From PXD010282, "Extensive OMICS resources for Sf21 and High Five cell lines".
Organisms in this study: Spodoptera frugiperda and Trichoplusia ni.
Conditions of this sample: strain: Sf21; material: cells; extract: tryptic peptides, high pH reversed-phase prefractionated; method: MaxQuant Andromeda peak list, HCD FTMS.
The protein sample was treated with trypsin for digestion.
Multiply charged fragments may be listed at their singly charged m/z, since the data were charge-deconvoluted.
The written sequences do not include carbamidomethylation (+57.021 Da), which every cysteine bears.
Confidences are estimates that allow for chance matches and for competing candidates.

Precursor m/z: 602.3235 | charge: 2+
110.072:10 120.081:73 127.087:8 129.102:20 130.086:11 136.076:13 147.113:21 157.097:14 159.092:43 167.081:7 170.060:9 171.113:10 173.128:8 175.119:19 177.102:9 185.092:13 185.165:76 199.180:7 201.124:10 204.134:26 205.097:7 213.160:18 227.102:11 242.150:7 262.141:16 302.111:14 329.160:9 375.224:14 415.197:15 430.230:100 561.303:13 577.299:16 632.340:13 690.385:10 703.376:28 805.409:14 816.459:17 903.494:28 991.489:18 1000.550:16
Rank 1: IVWDLFPEGK
Probability correct: 99%
Not ruled out: nothing close
Mods: none | Monoisotopic mass: 1202.6336 Da | Bond coverage: 7 of 9 | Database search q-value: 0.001 | Precursor neutral mass: 1202.632 Da
Fragment ions: y1 (147.11), y2 (204.13), y4 (430.23), y5 (577.30), y6 (690.39), y7 (805.41), y8 (991.49), b2 (213.16), y1-18 (129.10), y1-17 (130.09), a2 (185.17), int(PE) (227.10), int(WDL) (415.20), imm F (120.08), imm W (159.09)